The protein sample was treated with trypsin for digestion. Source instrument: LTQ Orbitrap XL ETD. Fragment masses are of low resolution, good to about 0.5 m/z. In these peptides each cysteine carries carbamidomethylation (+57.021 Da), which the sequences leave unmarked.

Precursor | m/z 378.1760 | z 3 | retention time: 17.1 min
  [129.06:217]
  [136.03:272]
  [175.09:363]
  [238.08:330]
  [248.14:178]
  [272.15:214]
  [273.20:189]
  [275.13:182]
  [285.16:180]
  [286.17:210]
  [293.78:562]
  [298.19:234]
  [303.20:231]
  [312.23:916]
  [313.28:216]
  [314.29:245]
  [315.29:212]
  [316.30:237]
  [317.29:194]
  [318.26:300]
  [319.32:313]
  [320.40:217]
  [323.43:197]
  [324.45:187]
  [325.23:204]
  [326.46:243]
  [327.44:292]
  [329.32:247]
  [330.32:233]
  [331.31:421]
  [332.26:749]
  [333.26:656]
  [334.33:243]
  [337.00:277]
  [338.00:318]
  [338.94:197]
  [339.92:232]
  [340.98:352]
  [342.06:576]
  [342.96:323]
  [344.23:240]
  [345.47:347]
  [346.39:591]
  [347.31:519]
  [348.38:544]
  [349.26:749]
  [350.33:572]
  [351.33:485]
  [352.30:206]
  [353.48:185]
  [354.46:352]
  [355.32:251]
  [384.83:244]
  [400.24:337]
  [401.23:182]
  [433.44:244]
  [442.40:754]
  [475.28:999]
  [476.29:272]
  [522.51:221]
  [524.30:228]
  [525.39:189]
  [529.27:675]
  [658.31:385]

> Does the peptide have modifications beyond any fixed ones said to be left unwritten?
None to report.

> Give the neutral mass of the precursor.
Subtract 1.00728 from the m/z and multiply the result by 3: 1131.506 Da.

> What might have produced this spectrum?
RENEEYHR 99%

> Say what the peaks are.
* 136.03 = Imm-Y
* 175.09 = y1
* 286.17 = b2
* 312.23 = y2
* 400.24 = b3
* 475.28 = y3
* 476.29 = y3 13C
* 529.27 = b4
* 658.31 = b5

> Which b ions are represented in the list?
b2, b3, b4 and b5.

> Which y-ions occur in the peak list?
y1, y2 and y3.